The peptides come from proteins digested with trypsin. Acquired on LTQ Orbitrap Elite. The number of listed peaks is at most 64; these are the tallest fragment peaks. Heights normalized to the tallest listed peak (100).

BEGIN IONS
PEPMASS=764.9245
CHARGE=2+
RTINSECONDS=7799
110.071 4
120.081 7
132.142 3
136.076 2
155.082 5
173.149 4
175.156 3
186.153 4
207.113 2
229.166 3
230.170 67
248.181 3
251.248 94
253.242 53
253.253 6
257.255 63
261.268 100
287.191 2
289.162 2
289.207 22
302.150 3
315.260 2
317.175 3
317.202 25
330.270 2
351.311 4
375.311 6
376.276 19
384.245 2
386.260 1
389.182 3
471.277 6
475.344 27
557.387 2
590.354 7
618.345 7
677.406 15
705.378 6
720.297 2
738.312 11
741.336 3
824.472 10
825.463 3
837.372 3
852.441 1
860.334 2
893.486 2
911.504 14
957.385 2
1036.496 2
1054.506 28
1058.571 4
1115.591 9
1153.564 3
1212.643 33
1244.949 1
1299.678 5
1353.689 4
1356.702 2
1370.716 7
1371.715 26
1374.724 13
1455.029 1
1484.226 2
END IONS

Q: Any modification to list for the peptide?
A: Yes; a TMT 6/10/11-plex tag on the N-terminus and a TMT 6/10/11-plex tag on K10.

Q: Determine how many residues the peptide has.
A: Length: 10 residues.

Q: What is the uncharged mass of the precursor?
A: M = (m/z − 1.00728) × 2 = 1527.834 Da.

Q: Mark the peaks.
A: 120.08 (imm. F) | 230.17 (intact tag) | 289.21 (a1) | 302.15 (internal-PGF) | 317.20 (b1) | 376.28 (y1) | 386.26 (a2) | 389.18 (internal-PGFS) | 471.28 (b3) | 475.34 (y2) | 590.35 (a4) | 618.35 (b4) | 677.41 (y4) | 705.38 (b5) | 824.47 (y5) | 852.44 (b6) | 893.49 (y6-H2O) | 911.50 (y6) | 1036.50 (b8-H2O) | 1054.51 (b8) | 1058.57 (y7) | 1115.59 (y8) | 1153.56 (b9) | 1212.64 (y9)

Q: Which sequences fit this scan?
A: (tmt)-SPGFSFSDVK(tmt)
ID confidence: very high

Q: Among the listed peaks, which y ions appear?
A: y1, y2, y4, y5, y6, y7, y8 and y9.

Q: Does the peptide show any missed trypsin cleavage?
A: Missed sites: 0.

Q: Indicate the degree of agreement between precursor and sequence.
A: Theory gives m/z 764.9242; the error is then +0.4 ppm.